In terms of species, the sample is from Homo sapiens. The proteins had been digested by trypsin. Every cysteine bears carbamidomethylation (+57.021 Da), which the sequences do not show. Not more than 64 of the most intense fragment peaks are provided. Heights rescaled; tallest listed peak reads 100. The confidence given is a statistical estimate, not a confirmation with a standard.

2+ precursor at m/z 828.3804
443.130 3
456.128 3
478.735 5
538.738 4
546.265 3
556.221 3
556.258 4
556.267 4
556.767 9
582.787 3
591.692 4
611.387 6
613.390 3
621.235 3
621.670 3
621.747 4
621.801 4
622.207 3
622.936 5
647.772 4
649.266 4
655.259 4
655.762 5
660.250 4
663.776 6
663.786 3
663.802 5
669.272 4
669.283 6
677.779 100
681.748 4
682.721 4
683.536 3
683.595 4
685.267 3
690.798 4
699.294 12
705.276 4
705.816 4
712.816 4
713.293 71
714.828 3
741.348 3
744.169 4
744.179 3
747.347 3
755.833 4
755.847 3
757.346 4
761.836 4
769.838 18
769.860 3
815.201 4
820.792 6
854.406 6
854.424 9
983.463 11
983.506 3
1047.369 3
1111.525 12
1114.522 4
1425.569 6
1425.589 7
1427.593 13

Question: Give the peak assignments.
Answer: {"611.387": "b5+", "854.424": "b6+", "983.463": "b7+", "1111.525": "b8+", "556.267": "b8++", "677.779": "b9++", "1425.589": "b10+", "713.293": "b10++", "769.838": "b11++", "669.272": "b9-NH3++", "556.221": "internal QY[Phospho]AI", "744.169": "internal Y[Phospho]EQY[Phospho]"}

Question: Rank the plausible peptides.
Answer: IRDLLY[Phospho]EQY[Phospho]AIV, 99%

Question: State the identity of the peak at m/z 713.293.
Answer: m/z 713.293 corresponds to b10++, i.e. the first 10 residues (IRDLLYEQYA), charge 2+.

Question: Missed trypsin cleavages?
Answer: Missed cleavages: 1; C-terminal to R2.

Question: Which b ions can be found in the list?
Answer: b5, b6, b7, b8, b9, b10 and b11.